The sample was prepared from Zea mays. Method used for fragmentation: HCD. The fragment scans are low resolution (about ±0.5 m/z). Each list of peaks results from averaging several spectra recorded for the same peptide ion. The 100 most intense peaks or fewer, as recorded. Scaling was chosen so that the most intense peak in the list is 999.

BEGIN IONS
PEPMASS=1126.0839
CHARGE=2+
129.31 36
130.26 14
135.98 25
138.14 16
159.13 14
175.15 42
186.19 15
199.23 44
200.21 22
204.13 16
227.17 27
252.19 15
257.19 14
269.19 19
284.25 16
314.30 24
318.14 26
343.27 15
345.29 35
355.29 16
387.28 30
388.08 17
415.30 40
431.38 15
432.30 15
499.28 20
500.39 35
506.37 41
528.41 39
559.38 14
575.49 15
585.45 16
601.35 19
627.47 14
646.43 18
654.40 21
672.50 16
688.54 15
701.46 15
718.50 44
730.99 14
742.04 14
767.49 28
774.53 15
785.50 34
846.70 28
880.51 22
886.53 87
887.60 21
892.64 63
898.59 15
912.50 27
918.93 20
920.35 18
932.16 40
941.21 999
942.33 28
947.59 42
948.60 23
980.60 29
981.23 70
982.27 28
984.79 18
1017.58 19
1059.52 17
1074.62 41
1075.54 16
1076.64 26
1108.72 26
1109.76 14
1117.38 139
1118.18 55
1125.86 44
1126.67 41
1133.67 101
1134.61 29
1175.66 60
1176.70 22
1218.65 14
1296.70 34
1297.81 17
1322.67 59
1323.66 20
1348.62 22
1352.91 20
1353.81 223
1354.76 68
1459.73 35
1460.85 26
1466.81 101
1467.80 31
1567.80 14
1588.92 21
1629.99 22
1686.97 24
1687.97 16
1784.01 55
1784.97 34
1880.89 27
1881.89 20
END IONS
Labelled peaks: y1 = 175.15, a2 = 199.23, b2 = 227.17, y3 = 345.29, b8-H2O = 767.49, b8 = 785.50, b9-H2O = 880.51, y17^2+ = 892.64, b9 = 898.59, y18^2+ = 941.21, y9 = 947.59, y9 isotope = 948.60, y10 = 1076.64, p-H2O^2+ = 1117.38, y11 = 1133.67, y11 isotope = 1134.61, b12 = 1175.66, b12 isotope = 1176.70, y12 = 1296.70, y12 isotope = 1297.81, y13 = 1353.81, y13 isotope = 1354.76, y14 = 1466.81, y14 isotope = 1467.80, y15 = 1629.99, y16 = 1686.97, y16 isotope = 1687.97, y17 = 1784.01, y17 isotope = 1784.97, y18 = 1880.89, y18 isotope = 1881.89
Assignment: LIGSPPGYIGYGETGTLTEAVR (confidence 0.99)
Modified residues: none
Formula: C101H159N25O33
Bonds covered: 13 of 21